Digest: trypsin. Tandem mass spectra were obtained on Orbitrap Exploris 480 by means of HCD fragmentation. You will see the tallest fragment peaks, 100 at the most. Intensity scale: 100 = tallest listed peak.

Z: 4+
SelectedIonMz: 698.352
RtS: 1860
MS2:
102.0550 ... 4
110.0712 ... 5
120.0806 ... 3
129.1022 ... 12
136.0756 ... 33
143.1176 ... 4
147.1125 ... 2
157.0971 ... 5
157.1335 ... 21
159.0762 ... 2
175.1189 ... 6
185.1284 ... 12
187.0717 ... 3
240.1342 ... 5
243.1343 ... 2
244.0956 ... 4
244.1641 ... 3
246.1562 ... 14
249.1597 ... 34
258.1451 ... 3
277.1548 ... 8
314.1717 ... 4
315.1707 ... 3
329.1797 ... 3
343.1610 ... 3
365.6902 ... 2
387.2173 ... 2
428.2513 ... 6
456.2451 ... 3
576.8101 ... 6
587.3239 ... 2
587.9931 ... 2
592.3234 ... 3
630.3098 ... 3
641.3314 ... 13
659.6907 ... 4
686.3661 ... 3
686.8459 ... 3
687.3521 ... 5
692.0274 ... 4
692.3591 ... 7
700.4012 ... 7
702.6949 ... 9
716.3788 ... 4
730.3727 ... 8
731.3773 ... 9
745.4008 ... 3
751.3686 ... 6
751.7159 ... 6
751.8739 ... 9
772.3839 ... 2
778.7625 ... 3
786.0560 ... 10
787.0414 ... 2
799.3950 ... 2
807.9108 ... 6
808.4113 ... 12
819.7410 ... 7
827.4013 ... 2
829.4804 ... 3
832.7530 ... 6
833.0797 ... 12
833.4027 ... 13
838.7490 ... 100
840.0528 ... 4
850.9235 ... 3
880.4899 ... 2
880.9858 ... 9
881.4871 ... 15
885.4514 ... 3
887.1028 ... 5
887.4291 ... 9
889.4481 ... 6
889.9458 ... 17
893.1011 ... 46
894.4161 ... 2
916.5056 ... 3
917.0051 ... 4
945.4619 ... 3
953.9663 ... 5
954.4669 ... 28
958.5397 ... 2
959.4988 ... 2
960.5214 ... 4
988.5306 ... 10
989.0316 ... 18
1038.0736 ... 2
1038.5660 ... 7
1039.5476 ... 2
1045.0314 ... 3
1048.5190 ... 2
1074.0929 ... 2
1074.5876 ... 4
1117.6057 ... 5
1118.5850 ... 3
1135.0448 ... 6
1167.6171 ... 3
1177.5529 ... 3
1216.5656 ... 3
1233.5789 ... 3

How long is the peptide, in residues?
23 amino acid residues.

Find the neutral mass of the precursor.
M = (m/z − 1.00728) × 4 = 2789.379 Da.

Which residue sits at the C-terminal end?
R (arginine).

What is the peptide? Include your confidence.
IYGTCFPNRTQLDEHLERLEEAR
How sure: strong, 90%

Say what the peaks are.
102.0550 immonium E; 110.0712 immonium H; 120.0806 immonium F; 136.0756 immonium Y; 159.0762 internal GT; 175.1189 y1; 243.1343 internal LE; 246.1562 y2; 249.1597 a2; 277.1548 b2; 387.2173 y6++; 576.8101 y9++; 630.3098 b16+++; 641.3314 y10++; 702.6949 y17+++; 751.7159 y18+++; 786.0560 y19+++; 819.7410 y20+++; 838.7490 y21+++; 885.4514 y7-NH3; 893.1011 y22+++; 1045.0314 y17-NH3++